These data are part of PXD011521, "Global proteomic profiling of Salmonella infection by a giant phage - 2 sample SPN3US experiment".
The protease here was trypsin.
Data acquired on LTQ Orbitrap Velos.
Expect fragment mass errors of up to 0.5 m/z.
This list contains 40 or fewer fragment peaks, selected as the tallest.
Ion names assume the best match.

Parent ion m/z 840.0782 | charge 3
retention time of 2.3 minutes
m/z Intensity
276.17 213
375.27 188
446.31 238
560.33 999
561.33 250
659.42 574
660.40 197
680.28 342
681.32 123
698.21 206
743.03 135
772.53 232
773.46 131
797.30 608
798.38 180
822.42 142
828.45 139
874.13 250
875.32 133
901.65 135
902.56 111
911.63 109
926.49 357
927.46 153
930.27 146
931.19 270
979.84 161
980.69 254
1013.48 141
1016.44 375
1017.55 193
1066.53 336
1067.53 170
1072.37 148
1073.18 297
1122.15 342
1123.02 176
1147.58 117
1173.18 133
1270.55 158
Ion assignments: 276.17 [y2 +TR]; 375.27 [y3 +V]; 446.31 [y4 +A]; 560.33 [y5 +N]; 659.42 [y6 +V]; 772.53 [y7 +I]; 901.65 [y8 +E]; 1016.44 [y9 +D]; 1147.58 [y10 +M]; 926.49 [b9]; 1013.48 [b10 +S]; 1270.55 [b13 +AGE]; 874.13 [b17²⁺]; 979.84 [b19²⁺ +IV]; 1072.37 [b21²⁺ +NA]; 1122.15 [b22²⁺ +V]; 1066.53 [b11-H2O]; 743.03 [b15-H2O²⁺]; 680.28 [b7-H2O or y12-H2O²⁺]; 797.30 [y15²⁺ or b8]; 561.33 [y5 13C]; 660.40 [y6 13C]; 773.46 [y7 13C]; 927.46 [b9 13C]; 1017.55 [y9 13C]; 1067.53 [b11-H2O 13C]
Candidate sequences:
- [+26.0157]-VDVGSTLVESAGETMDEIVNAVTR (0.80)
Measured neutral mass: 2517.213 Da